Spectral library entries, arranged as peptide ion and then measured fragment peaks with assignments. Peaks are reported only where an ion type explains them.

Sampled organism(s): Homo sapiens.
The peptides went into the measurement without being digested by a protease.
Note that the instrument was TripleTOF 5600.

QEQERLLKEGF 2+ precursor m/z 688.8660
<peaks>
"120.080","30" [F immonium]
"166.089","40" [y1]
"223.104","35" [y2]
"230.114","23" [a2]
"241.084","24" [b2-NH3]
"258.104","27" [b2]
"480.248","19" [y4]
"504.285","50" [b8-H2O++]
"569.295","60" [b9-NH3++]
"577.815","67" [b9++]
"654.286","26" [b5-NH3]
"680.336","70" [precursor-NH3++]
"767.361","27" [b6-NH3]
"879.461","47" [b7-H2O]
"880.440","31" [b7-NH3]
"897.468","70" [b7]
"991.562","19" [y8]
"1025.574","22" [b8]
"1119.606","79" [y9]
"1193.620","58" [b10-H2O]
"1211.628","100" [b10]
</peaks>
Confidence in the match: 99%

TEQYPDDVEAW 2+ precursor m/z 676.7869
<peaks>
"102.057","11" [E immonium]
"159.093","27" [W immonium]
"203.105","22" [a2]
"205.098","100" [y1]
"213.089","17" [b2-H2O]
"231.099","22" [b2]
"276.137","55" [y2]
"328.114","88" [int. PDD]
"341.144","7" [b3-H2O]
"359.155","52" [b3]
"427.183","29" [int. PDDV]
"491.181","10" [int. YPDD]
"504.210","7" [b4-H2O]
"522.221","32" [b4]
"556.224","44" [int. PDDVE]
"627.263","20" [int. PDDVEA]
"831.332","13" [b7-H2O]
"849.315","23" [b7]
"948.401","20" [b8]
"1059.445","6" [b9-H2O]
"1148.491","8" [b10]
</peaks>
Confidence in the match: 99%

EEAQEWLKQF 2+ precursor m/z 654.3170
<peaks>
"84.046","51" [E-H2O immonium]
"84.082","84" [K-NH3 immonium]
"86.097","46" [L/I immonium]
"102.055","24" [a1]
"120.081","34" [F immonium]
"159.090","28" [W immonium]
"231.099","75" [a2]
"241.083","63" [b2-H2O]
"242.189","23" [int. LK]
"258.110","26" [int. QE]
"259.091","67" [b2]
"277.119","66" [y2-NH3]
"294.146","40" [y2]
"312.119","78" [b3-H2O]
"330.127","31" [b3]
"422.245","100" [y3]
"440.173","17" [b4-H2O]
"535.320","32" [y4]
"556.330","25" [int. WLKQ]
"569.215","48" [b5-H2O]
"721.415","26" [y5]
"755.289","16" [b6-H2O]
"833.420","19" [y6-NH3]
"850.453","37" [y6]
"1049.547","22" [y8]
"1142.567","17" [b9]
</peaks>
Confidence in the match: 99%

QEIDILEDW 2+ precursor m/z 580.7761
<peaks>
"159.093","44" [W immonium]
"205.098","94" [y1]
"230.116","7" [a2]
"241.081","11" [b2-NH3]
"243.134","14" [int. EI]
"245.077","10" [int. ED]
"258.109","35" [b2]
"302.115","24" [y2-H2O]
"320.124","100" [y2]
"342.203","15" [int. IDI]
"353.181","10" [b3-H2O]
"354.166","17" [b3-NH3]
"358.160","18" [int. EID]
"371.191","28" [b3]
"449.162","5" [y3]
"468.210","66" [b4-H2O]
"469.193","30" [b4-NH3]
"471.245","14" [int. EIDI]
"486.218","46" [b4]
"571.304","12" [a5]
"599.300","41" [b5]
"694.373","8" [b6-H2O]
"712.388","12" [b6]
"841.422","6" [b7]
"938.434","7" [b8-H2O]
"956.454","12" [b8]
</peaks>
Confidence in the match: 99%